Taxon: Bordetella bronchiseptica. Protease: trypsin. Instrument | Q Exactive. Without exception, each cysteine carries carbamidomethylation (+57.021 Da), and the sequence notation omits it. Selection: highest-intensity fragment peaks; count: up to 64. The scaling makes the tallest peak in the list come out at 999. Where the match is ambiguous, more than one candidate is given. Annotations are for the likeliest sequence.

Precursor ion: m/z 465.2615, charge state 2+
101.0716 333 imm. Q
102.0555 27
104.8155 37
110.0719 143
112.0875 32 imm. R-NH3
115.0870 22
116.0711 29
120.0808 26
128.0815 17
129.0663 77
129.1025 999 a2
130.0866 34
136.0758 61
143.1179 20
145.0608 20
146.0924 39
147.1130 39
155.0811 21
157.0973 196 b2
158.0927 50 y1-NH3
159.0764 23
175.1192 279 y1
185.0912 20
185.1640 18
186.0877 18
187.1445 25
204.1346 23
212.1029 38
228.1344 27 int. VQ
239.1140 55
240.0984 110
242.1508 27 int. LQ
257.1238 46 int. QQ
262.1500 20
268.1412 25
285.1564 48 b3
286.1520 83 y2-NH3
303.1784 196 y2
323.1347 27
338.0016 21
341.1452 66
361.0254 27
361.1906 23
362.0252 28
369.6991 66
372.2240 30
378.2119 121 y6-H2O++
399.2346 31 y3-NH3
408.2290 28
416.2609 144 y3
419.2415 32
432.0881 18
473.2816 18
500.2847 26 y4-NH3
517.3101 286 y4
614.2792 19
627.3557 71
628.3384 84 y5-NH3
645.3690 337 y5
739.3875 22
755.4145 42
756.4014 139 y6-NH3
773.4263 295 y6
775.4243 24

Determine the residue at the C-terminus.
The residue is arginine (R).

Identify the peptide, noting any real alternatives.
GVQQTLQR
Conf.: 99%

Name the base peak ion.
The m/z 129.1025 peak is a2, meaning the first 2 residues (GV), charge 1+, minus CO.